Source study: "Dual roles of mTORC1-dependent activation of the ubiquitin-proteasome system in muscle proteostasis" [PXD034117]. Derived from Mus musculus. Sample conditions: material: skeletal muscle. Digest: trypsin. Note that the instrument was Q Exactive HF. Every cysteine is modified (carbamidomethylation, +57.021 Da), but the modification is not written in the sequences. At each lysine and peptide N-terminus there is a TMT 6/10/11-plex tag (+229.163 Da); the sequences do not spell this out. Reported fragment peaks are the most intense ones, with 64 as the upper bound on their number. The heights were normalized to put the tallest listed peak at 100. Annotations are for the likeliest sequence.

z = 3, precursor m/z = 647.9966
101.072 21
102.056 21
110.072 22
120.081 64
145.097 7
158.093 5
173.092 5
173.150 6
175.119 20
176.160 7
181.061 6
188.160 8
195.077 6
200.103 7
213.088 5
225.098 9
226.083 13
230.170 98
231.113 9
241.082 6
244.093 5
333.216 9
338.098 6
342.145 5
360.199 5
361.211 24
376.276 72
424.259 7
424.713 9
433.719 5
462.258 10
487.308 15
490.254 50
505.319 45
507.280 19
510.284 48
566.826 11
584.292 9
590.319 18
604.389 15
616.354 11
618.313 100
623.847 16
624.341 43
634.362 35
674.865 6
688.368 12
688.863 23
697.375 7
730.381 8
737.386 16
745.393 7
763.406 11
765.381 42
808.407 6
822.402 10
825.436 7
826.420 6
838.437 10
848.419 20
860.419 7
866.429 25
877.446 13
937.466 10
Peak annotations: 376.276 y(1), 505.319 y(2), 634.362 y(3), 763.406 y(4), 877.446 y(5), 361.211 b(1), 490.254 b(2), 618.313 b(3), 765.381 b(4), 866.429 b(5), 937.466 b(6), 487.308 y(2)-18, 616.354 y(3)-18, 745.393 y(4)-18, 860.419 y(5)-17, 848.419 b(5)-18, 333.216 a(1), 462.258 a(2), 590.319 a(3), 737.386 a(4), 838.437 a(5), 145.097 internal TA-28, 173.092 internal TA, 200.103 internal AQ, 226.083 internal NE-18, 244.093 internal NE, 101.072 immonium Q, 102.056 immonium E, 120.081 immonium F, 230.170 whole tag
Top candidate: MEQFTAQNEEEK
Estimated confidence: very high, 99%
Modified residues: only the fixed ones; Bond coverage: 11 of 11; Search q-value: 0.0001; Organism: Mus musculus; Measured neutral mass: 1940.968 Da
Further peaks fit a co-eluting peptide: KM[Oxidation]EGDLNEMEIQLSHANR [z=4] - 175.119 y(1), 360.199 y(3), 584.292 y(5), 697.375 y(6), 825.436 y(7)